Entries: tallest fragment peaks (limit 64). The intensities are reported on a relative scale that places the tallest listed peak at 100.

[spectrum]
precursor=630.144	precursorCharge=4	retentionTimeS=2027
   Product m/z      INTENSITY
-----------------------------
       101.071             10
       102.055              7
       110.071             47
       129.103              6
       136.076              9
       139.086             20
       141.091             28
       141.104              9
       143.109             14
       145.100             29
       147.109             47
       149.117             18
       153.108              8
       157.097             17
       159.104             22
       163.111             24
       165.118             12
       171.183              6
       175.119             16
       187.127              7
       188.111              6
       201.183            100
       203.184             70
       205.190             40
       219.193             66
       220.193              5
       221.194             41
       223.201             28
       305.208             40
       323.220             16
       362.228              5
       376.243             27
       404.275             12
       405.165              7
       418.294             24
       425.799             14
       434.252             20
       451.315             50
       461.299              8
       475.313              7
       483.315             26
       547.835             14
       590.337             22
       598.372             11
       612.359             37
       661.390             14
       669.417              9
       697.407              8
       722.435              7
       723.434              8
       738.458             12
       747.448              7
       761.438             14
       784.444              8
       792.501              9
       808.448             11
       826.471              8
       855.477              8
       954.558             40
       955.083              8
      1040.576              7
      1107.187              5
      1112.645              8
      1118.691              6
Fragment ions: y(1) 451.32, y(7)³⁺ 475.31, b(1) 418.29, b(2)²⁺ 425.80, b(3)²⁺ 483.32, b(4)²⁺ 547.84, b(5)²⁺ 612.36, b(7)²⁺ 697.41, b(8)²⁺ 761.44, imm. Q 101.07, imm. E 102.06
Sequence: (+304.21)-LK(+304.21)DEEVAQLK(+304.21)K(+304.21)
Estimated confidence: 0.99
Calculated monoisotopic mass: 2516.5613 Da
Matched intensity: 17%
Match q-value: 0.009
From protein: L-lactate dehydrogenase (LDHB, A0A452E480)
Position in protein: 309-319
Protein's organism: Capra hircus

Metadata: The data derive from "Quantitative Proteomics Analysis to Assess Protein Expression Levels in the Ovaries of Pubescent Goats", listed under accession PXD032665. Species of origin: Capra hircus. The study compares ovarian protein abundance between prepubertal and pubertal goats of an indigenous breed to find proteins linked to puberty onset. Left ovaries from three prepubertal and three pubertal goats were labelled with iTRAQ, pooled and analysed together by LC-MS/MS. Sample details: strain: Anhui white goat; material: ovary; itraq mix: prepubertal and pubertal ovaries. The enzyme used for digestion was trypsin. Spectrometer: Q Exactive HF.